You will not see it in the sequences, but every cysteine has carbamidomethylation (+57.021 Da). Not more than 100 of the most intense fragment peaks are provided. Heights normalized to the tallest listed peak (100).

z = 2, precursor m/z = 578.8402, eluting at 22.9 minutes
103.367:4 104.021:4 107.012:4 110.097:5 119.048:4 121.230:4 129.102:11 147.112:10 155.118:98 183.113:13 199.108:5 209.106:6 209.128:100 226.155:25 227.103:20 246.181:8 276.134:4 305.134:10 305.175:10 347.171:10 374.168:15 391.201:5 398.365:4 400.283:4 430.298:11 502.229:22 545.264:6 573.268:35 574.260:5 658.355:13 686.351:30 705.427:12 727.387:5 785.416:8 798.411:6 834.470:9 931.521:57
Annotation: 147.11 = y(1) +K | 246.18 = y(2) +V | 430.30 = y(4) +AL | 705.43 = y(6) +FQ | 834.47 = y(7) +E | 931.52 = y(8) +P | 226.16 = b(2) +(+26)-AK | 798.41 = b(7) | 129.10 = y(1)-H2O | 209.13 = b(2)-NH3 | 391.20 = b(7)-NH3++ | 199.11 = PE-CO internal | 227.10 = PE internal | 276.13 = FQ internal | 347.17 = FQA internal | 374.17 = PEF internal | 502.23 = PEFQ internal | 573.27 = PEFQA internal | 686.35 = PEFQAL internal
Sequences that fit:
1. (+26)-AKPEFQALVK - moderate

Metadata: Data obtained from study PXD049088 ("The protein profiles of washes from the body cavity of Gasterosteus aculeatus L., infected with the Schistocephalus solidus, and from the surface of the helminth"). Organisms in this study: Gasterosteus aculeatus and Schistocephalus solidus. The study characterises excretory–secretory proteins likely involved in the interaction between the tapeworm Schistocephalus solidus and its intermediate host, the three-spined stickleback. Combined washes of the body cavity of infected fish and of the parasite surface (samples 5–8) were compared with body cavity washes of uninfected fish (samples 1–4) by nLC–MS/MS. Sample conditions: setting: wild-caught, freshwater lake. Proteins were digested with trypsin. The instrument was Q Exactive HF-X.